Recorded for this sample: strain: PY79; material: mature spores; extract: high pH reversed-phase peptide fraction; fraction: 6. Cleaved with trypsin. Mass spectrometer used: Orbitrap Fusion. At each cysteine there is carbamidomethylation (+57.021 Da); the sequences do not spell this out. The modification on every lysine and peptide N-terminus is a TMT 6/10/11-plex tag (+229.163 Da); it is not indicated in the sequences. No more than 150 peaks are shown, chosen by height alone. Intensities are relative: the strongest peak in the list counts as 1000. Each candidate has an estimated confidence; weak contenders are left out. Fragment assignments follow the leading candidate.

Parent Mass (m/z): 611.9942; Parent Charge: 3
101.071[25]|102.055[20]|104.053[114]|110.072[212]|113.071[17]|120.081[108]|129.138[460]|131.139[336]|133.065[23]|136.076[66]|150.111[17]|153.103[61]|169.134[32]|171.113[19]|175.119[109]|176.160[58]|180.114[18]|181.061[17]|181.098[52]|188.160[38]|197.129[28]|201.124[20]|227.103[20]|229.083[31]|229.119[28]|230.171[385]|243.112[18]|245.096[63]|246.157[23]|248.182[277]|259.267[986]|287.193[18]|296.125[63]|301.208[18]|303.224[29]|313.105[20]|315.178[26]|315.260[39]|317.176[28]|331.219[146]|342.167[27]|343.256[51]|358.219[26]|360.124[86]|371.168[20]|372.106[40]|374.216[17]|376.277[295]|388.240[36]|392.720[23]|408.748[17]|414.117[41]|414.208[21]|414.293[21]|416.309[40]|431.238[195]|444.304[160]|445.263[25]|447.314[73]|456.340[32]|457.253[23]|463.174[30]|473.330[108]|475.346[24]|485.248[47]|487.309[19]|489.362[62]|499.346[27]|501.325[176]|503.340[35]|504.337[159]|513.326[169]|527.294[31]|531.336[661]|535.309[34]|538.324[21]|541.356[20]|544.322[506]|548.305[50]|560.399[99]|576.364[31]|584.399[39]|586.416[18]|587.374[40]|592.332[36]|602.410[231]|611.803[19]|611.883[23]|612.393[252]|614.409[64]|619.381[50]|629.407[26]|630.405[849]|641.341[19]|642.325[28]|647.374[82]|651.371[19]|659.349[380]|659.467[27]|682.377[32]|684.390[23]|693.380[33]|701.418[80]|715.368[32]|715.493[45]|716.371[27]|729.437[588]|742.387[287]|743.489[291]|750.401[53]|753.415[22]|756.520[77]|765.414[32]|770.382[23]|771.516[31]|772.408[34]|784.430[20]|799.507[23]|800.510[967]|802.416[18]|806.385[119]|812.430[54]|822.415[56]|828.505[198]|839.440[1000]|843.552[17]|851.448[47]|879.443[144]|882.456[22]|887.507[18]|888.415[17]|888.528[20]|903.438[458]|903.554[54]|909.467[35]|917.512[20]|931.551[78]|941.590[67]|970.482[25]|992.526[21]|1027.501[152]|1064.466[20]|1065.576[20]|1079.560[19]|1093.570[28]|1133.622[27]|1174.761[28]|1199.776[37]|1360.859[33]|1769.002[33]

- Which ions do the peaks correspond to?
  - 101.071: imm. Q
- 104.053: imm. M
- 129.138: tag reporter
- 131.139: tag reporter
- 175.119: y1
- 230.171: whole tag
- 246.157: y2
- 303.224: a1
- 331.219: b1
- 360.124: int(PM[Oxidation]D)
- 374.216: y3
- 414.208: y4-NH3
- 416.309: a2
- 431.238: y4
- 444.304: b2
- 503.340: a3
- 513.326: b3-H2O
- 527.294: y5-NH3
- 531.336: b3
- 544.322: y5
- 602.410: a4
- 630.405: b4
- 641.341: y6-H2O
- 642.325: y6-NH3
- 659.349: y6
- 715.493: a5
- 742.387: y7-CH4SO
- 743.489: b5
- 800.510: b6
- 806.385: y7
- 839.440: y8-CH4SO
- 903.438: y8
- 903.554: a7
- 931.551: b7
- 970.482: y9-CH4SO
- 1027.501: y10-CH4SO

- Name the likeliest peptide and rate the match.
  TISVIGMPM[Oxidation]DLGQAR
ID confidence: 0.99
Probably co-isolated: TGIIDVLQNM[Oxidation]GAK [z=3] - y1 376.277, b2 388.240, y2 447.314, b3 501.325, y3 504.337, b4 614.409, y4 651.371, b5 729.437, y5 765.414, b6 828.505, b7 941.590